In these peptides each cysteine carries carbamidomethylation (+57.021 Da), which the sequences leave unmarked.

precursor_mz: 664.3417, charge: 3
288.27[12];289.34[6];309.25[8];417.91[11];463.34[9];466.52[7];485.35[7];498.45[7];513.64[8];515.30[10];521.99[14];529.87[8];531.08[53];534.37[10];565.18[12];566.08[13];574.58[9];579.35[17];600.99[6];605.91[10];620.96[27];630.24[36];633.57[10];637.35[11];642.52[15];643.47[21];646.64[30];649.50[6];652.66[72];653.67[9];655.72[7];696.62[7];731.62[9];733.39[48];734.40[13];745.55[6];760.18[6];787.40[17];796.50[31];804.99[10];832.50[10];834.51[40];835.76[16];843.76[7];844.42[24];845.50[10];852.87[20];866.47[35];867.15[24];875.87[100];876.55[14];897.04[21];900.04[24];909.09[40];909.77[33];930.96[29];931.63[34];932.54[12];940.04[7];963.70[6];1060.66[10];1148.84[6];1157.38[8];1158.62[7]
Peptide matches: {"IQSRPFDSPETGM[Oxidation]QIIR": 0.99}
Modified residues: oxidation on M13
Calculated monoisotopic mass: 1989.9942 Da
Precursor mass error: +4.5 ppm
Cleavages seen: 9 of 16
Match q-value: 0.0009
Neutral mass: 1990.003 Da
Residues whose order the peaks leave open: I1-Q2, S3-R4, P5-D7, G12-I15
Ions assigned:
288.27 → y2
417.91 → y7 2+
466.52 → b8 2+
485.35 → b4
521.99 → y9-H2O 2+
531.08 → y9 2+
574.58 → y10 2+
579.35 → b10 2+
620.96 → b11-H2O 2+ or y16-H2O 3+
630.24 → b11 2+
649.50 → b12-H2O 2+
733.39 → y6
734.40 → y6 isotope
834.51 → y7
844.42 → b7
845.50 → b7 isotope
852.87 → b15 2+
875.87 → y15 2+
900.04 → b16-H2O 2+
909.09 → b16 2+
931.63 → b8
932.54 → b8 isotope
963.70 → y8
1060.66 → y9
1157.38 → b10

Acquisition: Sample details: organism: Thraustochytrium sp; strain: ATCC 26185; material: cells; treatment: NaCl 0 g/L. The peptides come from proteins digested with trypsin. Fragmentation: CID. Fragment tolerance: 0.5 m/z.